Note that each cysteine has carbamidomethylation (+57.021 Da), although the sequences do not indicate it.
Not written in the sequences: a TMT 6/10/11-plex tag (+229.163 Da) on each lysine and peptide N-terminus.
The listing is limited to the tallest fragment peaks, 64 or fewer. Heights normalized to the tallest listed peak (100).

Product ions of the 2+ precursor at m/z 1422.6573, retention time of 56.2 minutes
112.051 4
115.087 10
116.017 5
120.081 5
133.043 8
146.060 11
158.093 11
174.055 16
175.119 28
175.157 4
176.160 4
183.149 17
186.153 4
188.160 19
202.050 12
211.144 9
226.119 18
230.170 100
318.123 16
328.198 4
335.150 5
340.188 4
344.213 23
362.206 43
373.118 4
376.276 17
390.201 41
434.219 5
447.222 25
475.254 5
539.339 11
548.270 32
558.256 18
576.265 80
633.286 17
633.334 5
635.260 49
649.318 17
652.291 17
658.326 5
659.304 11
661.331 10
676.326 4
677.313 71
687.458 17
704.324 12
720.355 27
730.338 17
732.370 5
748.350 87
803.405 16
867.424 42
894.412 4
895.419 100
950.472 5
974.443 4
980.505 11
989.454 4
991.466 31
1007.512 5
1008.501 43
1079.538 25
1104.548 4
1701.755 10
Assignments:
175.12 y1 +R
335.15 y2 +C
434.22 y3 +V
652.29 y4 +W(+31.99)
894.41 y6 +IE
991.47 y7 +P
1104.55 y8 +I
390.20 b1 +C
447.22 b2 +G
576.27 b3 +E
677.31 b4 +T
748.35 b5 +A
895.42 b6 +F
1008.50 b7 +I
1079.54 b8 +A
158.09 y1-NH3
318.12 y2-NH3
635.26 y4-NH3
974.44 y7-NH3
558.26 b3-H2O
659.30 b4-H2O
730.34 b5-H2O
362.21 a1
548.27 a3
649.32 a4
720.36 a5
867.42 a6
980.51 a7
183.15 internal-IP-CO
211.14 internal-IP
226.12 internal-PQ
340.19 internal-PIE
120.08 imm F
133.04 imm C(cam)
230.17 tag ion
Candidate sequences: {"CGETAFIAPQCEM(+15.99)IPIEW(+31.99)VCR": "favoured", "CGETAFIAP(+15.99)QCEMIPIEW(+31.99)VCR": "outside chance"}
Source protein: Bifunctional phosphoribosylaminoimidazole carboxylase/phosphoribosylaminoimidazole succinocarboxamide synthetase (Paics, Q9DCL9) | Position in protein: 81-101 | Species: Mus musculus | Observed mass: 2843.300 Da

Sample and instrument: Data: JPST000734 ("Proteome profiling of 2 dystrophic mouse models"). Taxonomy: Mus musculus. Conditions of this sample: strain: C57BL/6 background; material: tibialis anterior muscle; health: mixed: healthy and Duchenne muscular dystrophy models; time: 16 weeks of age; multiplexed genotypes: wild type, mdx, mdx52 (3 mice each); fraction: IEF fraction 31. Peptides were generated by digestion with trypsin. Spectra from Q Exactive, fragmentation method HCD.